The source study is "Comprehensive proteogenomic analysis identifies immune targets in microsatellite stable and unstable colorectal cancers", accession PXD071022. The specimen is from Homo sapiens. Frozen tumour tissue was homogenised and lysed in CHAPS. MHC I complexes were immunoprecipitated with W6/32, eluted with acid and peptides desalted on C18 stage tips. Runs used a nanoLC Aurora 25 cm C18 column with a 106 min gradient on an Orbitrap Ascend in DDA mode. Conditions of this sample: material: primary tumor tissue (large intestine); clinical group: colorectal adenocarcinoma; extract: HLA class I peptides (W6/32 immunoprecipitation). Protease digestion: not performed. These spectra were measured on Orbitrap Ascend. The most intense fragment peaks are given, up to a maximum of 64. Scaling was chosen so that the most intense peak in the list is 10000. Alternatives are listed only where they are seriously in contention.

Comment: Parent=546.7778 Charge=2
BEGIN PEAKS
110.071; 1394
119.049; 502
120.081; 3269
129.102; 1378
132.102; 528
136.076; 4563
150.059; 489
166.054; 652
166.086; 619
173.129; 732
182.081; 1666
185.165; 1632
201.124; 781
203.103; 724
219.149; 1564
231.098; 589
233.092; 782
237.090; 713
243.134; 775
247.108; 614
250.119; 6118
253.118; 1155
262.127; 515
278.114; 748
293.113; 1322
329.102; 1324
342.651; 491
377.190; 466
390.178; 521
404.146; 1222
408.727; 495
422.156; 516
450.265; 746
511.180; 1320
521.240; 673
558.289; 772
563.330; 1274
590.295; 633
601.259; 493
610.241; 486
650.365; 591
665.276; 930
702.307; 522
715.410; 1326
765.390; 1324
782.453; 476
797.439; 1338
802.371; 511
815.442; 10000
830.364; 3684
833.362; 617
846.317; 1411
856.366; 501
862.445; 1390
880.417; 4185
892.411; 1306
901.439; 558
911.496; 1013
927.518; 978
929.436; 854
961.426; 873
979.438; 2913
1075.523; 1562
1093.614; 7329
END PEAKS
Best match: NYPKSIHSF
Confidence in the match: 98%
Mass error: +1.0 ppm; Cleavages seen: 5 of 8; Protein match: Macrophage metalloelastase (MMP12, P39900); Neutral mass: 1091.541 Da; Order taken from the database: N1-Y2, P3-S5
Marked peaks: imm. H at 110.071, imm. F at 120.081, imm. Y at 136.076, y1 at 166.086, a2 at 250.119, y2 at 253.118, b2 at 278.114, y3 at 390.178, int PKSIH at 563.330, b5 at 590.295, int PKSIHS at 650.365, y7-18 at 797.439, y7 at 815.442
Another precursor seems to contribute: LVDQRVAEY (2+, m/z 546.79): y1 at 182.081, y6 at 765.390, b7 at 782.453, y7 at 880.417, b8 at 911.496